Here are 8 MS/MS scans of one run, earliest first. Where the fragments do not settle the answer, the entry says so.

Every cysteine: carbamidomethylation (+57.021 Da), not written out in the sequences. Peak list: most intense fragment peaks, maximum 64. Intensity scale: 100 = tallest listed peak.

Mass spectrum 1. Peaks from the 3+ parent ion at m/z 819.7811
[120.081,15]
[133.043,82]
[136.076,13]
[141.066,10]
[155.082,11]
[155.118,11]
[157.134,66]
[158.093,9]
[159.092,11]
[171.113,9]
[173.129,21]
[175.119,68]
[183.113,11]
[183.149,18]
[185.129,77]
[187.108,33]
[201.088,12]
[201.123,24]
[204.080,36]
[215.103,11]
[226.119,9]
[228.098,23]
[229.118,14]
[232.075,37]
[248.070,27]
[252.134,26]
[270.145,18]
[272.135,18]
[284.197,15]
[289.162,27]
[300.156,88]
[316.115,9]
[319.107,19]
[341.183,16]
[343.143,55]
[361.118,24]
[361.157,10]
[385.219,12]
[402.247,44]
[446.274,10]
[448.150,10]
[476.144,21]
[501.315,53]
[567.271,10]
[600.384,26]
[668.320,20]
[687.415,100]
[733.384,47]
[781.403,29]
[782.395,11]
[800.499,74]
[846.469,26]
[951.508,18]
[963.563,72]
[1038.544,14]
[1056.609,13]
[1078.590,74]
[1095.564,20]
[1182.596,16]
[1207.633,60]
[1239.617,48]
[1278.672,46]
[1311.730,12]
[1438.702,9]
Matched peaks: 185.129 [b2]; 175.119 [y1]; 157.134 [a2]; 733.384 [y7]; 846.469 [y8]; 120.081 [Imm-F]; 284.197 [b3]; 1056.609 [y10]; 1311.730 [y13]; 446.274 [y4]; 158.093 [y1-NH3]
Proposed sequence: AIVFETVEAGEPTGPILGTEALSR
Reliability: fairly high
Another precursor seems to contribute: LSCAEDYLSVVLNR, 2+, precursor 819.91. Ions: 201.123 [b2]; 289.162 [y2]; 361.157 [b3]; 402.247 [y3]; 501.315 [y4]; 600.384 [y5]; 687.415 [y6]; 800.499 [y7]; 963.563 [y8]; 1078.590 [y9]; 1207.633 [y10]; 1278.672 [y11]; 1438.702 [y12]

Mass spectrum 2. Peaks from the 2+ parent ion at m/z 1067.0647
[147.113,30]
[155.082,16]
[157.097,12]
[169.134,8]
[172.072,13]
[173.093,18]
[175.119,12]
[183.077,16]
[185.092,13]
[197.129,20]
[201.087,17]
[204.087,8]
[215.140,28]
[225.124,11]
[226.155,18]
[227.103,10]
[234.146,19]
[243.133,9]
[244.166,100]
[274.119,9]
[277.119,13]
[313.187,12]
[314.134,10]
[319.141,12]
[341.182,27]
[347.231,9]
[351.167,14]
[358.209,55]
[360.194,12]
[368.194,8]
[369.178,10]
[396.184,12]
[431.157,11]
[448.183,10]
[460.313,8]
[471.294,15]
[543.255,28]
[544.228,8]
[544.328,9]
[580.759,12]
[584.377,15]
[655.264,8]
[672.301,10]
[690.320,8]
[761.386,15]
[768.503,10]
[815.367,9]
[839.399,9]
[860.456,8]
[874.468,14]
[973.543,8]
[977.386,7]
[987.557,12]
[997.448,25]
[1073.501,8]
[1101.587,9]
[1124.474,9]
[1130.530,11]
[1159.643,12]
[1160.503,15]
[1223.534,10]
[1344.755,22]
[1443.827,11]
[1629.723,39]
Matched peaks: 244.166 [y2]; 358.209 [y3]; 147.113 [y1]; 215.140 [a2]; 543.255 [b5-H2O]; 341.182 [y3-NH3]; 1344.755 [y12]; 226.155 [y2-H2O]; 471.294 [y4]; 584.377 [y5]; 172.072 [int(GN)]; 277.119 [int(FE)]; 319.141 [int(GNF)]; 1159.643 [y10]; 157.097 [int(VG)]; 396.184 [b4-H2O]; 225.124 [b2-H2O]; 1443.827 [y13]; 448.183 [int(GNFE)]; 768.503 [y7]; 672.301 [b6-H2O]; 243.133 [b2]; 690.320 [b6]
Proposed sequence: EIGNFEVGKEFDALLINPK
Reliability: high

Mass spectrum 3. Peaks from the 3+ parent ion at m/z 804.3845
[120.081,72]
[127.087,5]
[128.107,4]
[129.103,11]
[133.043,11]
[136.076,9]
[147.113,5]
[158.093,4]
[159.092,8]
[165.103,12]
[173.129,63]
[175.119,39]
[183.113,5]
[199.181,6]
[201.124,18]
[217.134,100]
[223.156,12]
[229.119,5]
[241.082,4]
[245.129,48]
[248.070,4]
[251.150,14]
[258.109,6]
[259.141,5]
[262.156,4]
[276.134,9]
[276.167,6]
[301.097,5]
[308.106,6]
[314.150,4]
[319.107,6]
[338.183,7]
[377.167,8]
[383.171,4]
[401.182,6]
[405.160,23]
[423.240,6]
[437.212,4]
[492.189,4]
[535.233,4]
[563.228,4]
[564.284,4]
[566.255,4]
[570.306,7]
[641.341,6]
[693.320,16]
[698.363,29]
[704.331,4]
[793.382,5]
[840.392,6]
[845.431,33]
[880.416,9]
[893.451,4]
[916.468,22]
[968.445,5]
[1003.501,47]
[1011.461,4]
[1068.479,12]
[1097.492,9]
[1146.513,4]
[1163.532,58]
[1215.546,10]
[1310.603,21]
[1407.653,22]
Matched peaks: 120.081 [Imm-F]; 175.119 [y1]; 693.320 [b6]; 251.150 [b2]; 223.156 [a2]; 1068.479 [y9]; 1215.546 [y10]; 1097.492 [b9]; 880.416 [y7]; 338.183 [b3]; 840.392 [b7]; 968.445 [b8]; 793.382 [y6]; 158.093 [y1-NH3]; 437.212 [y3]; 1011.461 [y8]; 564.284 [b5]; 566.255 [y4]
Proposed sequence: HLSPEEFQEVFGMSVQEFDR
Reliability: high

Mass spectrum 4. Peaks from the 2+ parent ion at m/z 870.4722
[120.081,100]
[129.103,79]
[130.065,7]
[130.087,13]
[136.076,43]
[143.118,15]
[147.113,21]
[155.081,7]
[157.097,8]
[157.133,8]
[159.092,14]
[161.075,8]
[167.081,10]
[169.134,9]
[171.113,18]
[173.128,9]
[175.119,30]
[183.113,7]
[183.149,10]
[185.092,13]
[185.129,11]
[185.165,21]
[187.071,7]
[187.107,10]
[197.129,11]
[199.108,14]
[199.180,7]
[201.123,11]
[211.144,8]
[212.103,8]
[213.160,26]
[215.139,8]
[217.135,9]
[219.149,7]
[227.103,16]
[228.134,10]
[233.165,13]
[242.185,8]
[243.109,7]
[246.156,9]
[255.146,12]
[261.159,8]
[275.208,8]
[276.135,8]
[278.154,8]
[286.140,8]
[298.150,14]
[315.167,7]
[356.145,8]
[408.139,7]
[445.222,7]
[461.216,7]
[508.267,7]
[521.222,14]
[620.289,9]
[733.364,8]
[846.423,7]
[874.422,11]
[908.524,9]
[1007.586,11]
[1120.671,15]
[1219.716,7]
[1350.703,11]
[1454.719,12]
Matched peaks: 120.081 [Imm-F]; 129.103 [y1-H2O]; 136.076 [Imm-Y]; 147.113 [y1]; 1120.671 [y9]; 521.222 [b6]; 130.087 [y1-NH3]; 1007.586 [y8]; 620.289 [b7]; 908.524 [y7]; 161.075 [a2]; 733.364 [b8]; 276.135 [int(GAF)]; 356.145 [b5-H2O]; 275.208 [y2]; 1219.716 [y10]
Proposed sequence: GMGGAFVLVLYDEIKK
Reliability: low
Not ruled out: GMGGAFVLVLYDELKK (very low)

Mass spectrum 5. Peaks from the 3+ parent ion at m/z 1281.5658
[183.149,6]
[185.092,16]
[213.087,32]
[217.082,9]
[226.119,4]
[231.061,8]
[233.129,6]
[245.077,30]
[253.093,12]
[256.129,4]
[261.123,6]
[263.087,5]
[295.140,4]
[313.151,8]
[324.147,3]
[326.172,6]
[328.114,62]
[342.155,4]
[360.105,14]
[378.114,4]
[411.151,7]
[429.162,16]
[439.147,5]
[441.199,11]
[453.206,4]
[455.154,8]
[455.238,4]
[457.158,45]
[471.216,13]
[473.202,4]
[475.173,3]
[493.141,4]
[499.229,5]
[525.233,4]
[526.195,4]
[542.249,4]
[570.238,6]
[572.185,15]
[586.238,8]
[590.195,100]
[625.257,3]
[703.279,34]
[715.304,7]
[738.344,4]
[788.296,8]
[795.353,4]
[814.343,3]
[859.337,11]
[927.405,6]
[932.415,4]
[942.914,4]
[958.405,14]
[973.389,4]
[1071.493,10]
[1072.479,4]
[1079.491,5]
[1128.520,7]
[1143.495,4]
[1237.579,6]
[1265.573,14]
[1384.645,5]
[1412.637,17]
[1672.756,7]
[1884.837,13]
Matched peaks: 590.195 [y5]; 328.114 [int(PDD)]; 457.158 [int(PDDE)]; 703.279 [y6]; 213.087 [int(PD)]; 245.077 [y2-H2O]; 1412.637 [b12]; 185.092 [int(PS)]; 572.185 [y5-H2O]; 958.405 [b8]; 1265.573 [b11]; 360.105 [y3-H2O]; 1884.837 [b16]; 471.216 [b3]; 253.093 [int(HD)]; 859.337 [b7]; 441.199 [int(LPDD)]; 1071.493 [b9]; 217.082 [int(TD)]; 788.296 [b6]; 313.151 [int(PSQ)]; 231.061 [int(DD)]; 586.238 [b4]; 455.154 [int(HDSD)]; 1672.756 [b14]; 1128.520 [b10]; 715.304 [int(PSQWTD)]; 1237.579 [a11]; 233.129 [int(PY-CO)]; 261.123 [int(PY)]; 326.172 [int(LPD)]; 1384.645 [a12]; 499.229 [int(PSQW)]; 263.087 [y2]; 455.238 [int(LGHF)]; 295.140 [int(PSQ-H2O)]; 378.114 [y3]; 342.155 [int(GHF)]; 473.202 [int(PYPD)]; 525.233 [int(PDPSQ)]; 942.914 [b16++]; 493.141 [y4]; 453.206 [b3-H2O]; 324.147 [int(WH)]
Proposed sequence: FWHDSDAVLGHFPYPDPSQWTDEELGILPDDED
Reliability: high

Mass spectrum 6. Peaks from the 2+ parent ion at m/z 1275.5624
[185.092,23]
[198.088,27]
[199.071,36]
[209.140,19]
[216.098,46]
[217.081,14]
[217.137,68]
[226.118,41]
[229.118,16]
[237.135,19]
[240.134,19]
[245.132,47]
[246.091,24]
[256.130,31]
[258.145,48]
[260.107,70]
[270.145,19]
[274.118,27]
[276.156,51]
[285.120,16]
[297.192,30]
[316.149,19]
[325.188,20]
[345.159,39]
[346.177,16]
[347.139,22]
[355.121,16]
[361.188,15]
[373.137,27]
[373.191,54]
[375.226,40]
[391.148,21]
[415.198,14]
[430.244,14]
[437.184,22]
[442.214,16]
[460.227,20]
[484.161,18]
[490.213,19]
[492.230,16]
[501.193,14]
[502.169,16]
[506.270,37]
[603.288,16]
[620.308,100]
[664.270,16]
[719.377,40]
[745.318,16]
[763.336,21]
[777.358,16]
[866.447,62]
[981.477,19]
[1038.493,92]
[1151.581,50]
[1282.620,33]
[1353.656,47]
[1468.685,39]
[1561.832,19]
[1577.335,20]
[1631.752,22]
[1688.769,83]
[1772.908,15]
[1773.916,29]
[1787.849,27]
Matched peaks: 620.308 [y5]; 1038.493 [y9]; 1688.769 [y15]; 260.107 [int(MQ)]; 217.137 [a2]; 866.447 [y7]; 373.191 [b3]; 276.156 [y2]; 1151.581 [y10]; 258.145 [y2-H2O]; 245.132 [b2]; 1353.656 [y12]; 216.098 [int(QS)]; 375.226 [y3]; 719.377 [y6]; 345.159 [int(VNM)]; 1468.685 [y13]; 506.270 [y4]; 199.071 [int(SE-H2O)]; 1282.620 [y11]; 1787.849 [y16]; 198.088 [int(QS-H2O)]; 246.091 [int(NM)]; 1631.752 [y14]; 347.139 [int(MQS)]; 763.336 [b7]; 391.148 [int(SSSE)]; 460.227 [b4]; 981.477 [y8]; 316.149 [int(SEV)]; 603.288 [y5-NH3]; 745.318 [b7-H2O]; 442.214 [b4-H2O]; 229.118 [int(EV)]; 492.230 [int(FVNM)]; 361.188 [int(FVN)]; 217.081 [int(SE)]
Proposed sequence: IMQSSSEVGYDAMLGDFVNMVEK
Reliability: fairly high

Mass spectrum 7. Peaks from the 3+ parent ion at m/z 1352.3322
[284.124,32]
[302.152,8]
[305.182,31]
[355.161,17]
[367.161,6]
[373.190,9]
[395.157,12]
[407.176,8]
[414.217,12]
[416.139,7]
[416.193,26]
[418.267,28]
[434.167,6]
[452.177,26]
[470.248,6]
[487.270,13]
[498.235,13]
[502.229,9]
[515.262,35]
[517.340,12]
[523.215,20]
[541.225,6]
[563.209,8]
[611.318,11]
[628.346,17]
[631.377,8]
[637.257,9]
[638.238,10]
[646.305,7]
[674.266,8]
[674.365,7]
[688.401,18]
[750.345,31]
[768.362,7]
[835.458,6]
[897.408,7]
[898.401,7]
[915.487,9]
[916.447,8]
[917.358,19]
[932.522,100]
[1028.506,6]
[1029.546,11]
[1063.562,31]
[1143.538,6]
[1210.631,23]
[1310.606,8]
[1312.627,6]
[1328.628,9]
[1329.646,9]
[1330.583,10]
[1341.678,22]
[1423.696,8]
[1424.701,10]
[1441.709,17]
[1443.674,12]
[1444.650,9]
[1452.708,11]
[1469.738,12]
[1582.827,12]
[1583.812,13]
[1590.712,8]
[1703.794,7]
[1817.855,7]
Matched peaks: 515.262 [int(PFGNV)]; 284.124 [b3]; 750.345 [b8-H2O]; 305.182 [y3]; 416.193 [int(PFGN)]; 452.177 [b5-H2O]; 523.215 [b6-H2O]; 355.161 [int(PQE)]; 1441.709 [b13]; 414.217 [int(IYH)]; 395.157 [b4-H2O]; 638.238 [b7-NH3]; 1424.701 [b13-H2O isotope]; 1328.628 [b12]; 637.257 [b7-H2O]; 502.229 [int(PQEF)]; 302.152 [int(PFG)]; 1423.696 [b13-H2O]; 416.139 [int(GDQD)]; 898.401 [b9-NH3]; 897.408 [b9-H2O]; 1028.506 [b10]; 541.225 [b6]
Proposed sequence: EGPEGANLFIYHLPQEFGDQDLLQM[Oxidation]FMPFGNVVSAK
Reliability: very low
Not ruled out: EGPEGANLFIYHLPQEFGDQDLLQMFM[Oxidation]PFGNVVSAK (very low)

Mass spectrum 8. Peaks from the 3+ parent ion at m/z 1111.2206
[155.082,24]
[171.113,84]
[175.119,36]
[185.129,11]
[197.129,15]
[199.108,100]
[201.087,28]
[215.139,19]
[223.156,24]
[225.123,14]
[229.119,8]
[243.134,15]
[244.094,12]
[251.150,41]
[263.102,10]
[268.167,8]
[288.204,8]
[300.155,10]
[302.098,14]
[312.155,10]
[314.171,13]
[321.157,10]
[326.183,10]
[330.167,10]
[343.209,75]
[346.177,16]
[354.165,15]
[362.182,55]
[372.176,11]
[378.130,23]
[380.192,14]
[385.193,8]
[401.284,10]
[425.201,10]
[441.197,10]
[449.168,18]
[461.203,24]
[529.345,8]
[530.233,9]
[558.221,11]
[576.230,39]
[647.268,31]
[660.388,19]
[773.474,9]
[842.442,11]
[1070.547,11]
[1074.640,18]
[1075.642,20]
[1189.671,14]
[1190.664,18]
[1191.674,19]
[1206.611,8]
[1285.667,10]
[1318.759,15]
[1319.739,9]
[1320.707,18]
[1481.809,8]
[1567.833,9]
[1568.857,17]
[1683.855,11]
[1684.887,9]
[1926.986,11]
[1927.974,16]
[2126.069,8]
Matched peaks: 343.209 [y3]; 362.182 [b3-H2O]; 251.150 [b2]; 175.119 [y1]; 223.156 [a2]; 1320.707 [y12]; 380.192 [b3]; 314.171 [int(EAL)]; 842.442 [y8]; 1070.547 [y10]; 330.167 [int(TVE)]; 312.155 [int(TVE-H2O)]; 1285.667 [b12-H2O]; 326.183 [y3-NH3]; 300.155 [int(LAD)]; 385.193 [int(PGMV)]; 268.167 [int(PGI)]; 1206.611 [b11]; 2126.069 [y19]
Proposed sequence: HLEPGMVLTVEPGIYFIDHLLDEALADPAR
Reliability: fairly high
Another precursor seems to contribute: QAFDDAIAELDTLNEDSYKDSTLIMQLLR, 3+, precursor 1110.22. Ions: 288.204 [y2]; 401.284 [y3]; 529.345 [y4]; 660.388 [y5]; 773.474 [y6]; 1074.640 [y9]

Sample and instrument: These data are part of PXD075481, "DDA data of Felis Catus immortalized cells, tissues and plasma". Taxon: Felis catus. Experimental condition: material: brain tissue; health: healthy. Digestion protease: trypsin. Run on Q Exactive HF, fragmented with HCD.